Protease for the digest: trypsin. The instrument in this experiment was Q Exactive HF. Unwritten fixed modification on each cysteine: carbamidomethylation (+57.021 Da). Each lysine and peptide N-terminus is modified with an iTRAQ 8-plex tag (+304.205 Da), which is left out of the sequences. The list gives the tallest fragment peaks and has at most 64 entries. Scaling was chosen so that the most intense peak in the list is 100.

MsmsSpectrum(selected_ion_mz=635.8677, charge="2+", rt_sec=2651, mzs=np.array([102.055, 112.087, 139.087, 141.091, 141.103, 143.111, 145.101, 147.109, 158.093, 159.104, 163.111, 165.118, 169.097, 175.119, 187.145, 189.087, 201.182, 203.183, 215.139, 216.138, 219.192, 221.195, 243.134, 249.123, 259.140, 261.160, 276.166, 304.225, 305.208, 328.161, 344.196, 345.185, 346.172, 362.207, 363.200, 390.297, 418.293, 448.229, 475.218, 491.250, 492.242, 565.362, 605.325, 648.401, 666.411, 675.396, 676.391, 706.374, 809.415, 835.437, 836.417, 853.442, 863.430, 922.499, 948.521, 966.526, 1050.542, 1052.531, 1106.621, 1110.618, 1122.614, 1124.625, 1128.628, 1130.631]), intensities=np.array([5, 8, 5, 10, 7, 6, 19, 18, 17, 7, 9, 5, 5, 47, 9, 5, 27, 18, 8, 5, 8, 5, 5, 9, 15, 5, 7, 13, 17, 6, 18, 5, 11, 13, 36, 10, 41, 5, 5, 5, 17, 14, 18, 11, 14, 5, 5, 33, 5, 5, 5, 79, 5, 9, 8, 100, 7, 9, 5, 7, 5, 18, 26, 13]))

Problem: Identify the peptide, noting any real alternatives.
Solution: IFTIESTR
P(correct): 99%
Next best: nothing close

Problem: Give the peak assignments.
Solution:
ion	m/z
immonium E	102.055
immonium R-17	112.087
y1-17	158.093
y1	175.119
int(TI-28)	187.145
int(ST)	189.087
int(TI)	215.139
int(IE)	243.134
int(FT)	249.123
y2-17	259.140
y2	276.166
int(FTI-18)	344.196
y3-18	345.185
y3-17	346.172
int(FTI)	362.207
y3	363.200
a1	390.297
b1	418.293
y4-17	475.218
int(FTIE)	491.250
y4	492.242
b2	565.362
y5	605.325
b3-18	648.401
b3	666.411
y6	706.374
y7-18	835.437
y7-17	836.417
y7	853.442

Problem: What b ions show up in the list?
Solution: b1, b2 and b3.

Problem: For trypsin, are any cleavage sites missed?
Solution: Zero.

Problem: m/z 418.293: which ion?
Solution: At m/z 418.293: b1, corresponding to the first residue (I), charge 1+.